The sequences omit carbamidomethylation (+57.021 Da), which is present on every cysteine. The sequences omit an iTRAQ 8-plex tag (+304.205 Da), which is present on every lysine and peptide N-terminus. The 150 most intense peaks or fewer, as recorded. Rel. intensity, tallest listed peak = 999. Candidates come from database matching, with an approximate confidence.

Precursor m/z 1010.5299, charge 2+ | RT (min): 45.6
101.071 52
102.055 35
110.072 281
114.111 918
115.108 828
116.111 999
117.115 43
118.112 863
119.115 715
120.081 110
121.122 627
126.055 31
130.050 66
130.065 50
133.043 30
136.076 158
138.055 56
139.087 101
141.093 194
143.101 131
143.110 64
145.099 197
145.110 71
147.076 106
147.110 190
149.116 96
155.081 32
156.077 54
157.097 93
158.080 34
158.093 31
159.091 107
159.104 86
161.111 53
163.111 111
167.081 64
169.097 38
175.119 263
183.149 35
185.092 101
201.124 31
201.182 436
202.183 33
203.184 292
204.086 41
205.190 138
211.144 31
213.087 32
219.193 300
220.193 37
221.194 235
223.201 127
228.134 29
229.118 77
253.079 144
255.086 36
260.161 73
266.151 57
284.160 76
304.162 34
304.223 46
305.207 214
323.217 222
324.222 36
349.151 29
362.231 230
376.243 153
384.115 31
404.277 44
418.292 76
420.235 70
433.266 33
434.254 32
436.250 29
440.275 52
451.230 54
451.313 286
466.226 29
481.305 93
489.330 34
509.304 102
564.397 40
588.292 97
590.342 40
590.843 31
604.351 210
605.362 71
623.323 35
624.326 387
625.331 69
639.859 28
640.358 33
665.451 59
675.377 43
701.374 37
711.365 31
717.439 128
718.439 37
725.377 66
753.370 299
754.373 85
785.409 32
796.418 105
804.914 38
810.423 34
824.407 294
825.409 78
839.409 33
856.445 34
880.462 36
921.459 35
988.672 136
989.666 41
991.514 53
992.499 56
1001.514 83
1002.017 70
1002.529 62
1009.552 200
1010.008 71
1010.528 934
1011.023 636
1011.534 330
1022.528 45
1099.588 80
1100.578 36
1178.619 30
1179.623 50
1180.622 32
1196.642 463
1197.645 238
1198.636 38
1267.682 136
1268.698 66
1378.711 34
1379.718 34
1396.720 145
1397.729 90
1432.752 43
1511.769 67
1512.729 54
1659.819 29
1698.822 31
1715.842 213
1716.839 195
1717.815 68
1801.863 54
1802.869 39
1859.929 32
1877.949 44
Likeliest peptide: GFDEAPPSTLLHFER - 99%
Calculated mass: 2019.0368 Da; Neutral mass: 2019.045 Da
Annotation:
y1 175.119
y2 304.162
y3 451.230
y4 588.292
y5 701.374
y9 1099.588
y10 1196.642
y11 1267.682
y12 1396.720
b1 362.231
b2 509.304
b3 624.326
b4 753.370
b5 824.407
b6 921.459
b11 1432.752
b12(2+) 785.409
y1-NH3 158.093
y10-H2O 1178.619
y10-NH3 1179.623
y12-H2O 1378.711
a2 481.305
a4 725.377
a5 796.418
precursor-H2O(2+) 1001.514
precursor(2+) 1010.528
APP internal 266.151
Imm-E 102.055
Imm-H 110.072
tag reporter 114.111
tag reporter 115.108
tag reporter 116.111
tag reporter 117.115
tag reporter 118.112
tag reporter 119.115
tag reporter 121.122
b3 iso1 625.331
b4 iso1 754.373
b5 iso1 825.409
precursor-H2O(2+) iso1 1002.017
precursor(2+) iso1 1011.023
precursor(2+) iso2 1011.534
y10-NH3 iso1 1180.622
y10 iso1 1197.645
y12-H2O iso1 1379.718
y12 iso1 1397.729

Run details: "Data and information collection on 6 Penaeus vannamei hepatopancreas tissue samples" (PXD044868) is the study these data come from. The biological material was derived from Penaeus vannamei. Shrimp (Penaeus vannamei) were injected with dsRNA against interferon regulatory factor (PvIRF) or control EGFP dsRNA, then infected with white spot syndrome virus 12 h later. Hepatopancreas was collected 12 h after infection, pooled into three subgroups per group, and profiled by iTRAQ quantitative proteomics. Recorded for this sample: material: hepatopancreas; treatment: white spot syndrome virus infection; time: 12 h post infection. The peptides come from proteins digested with trypsin. Source instrument: Q Exactive HF.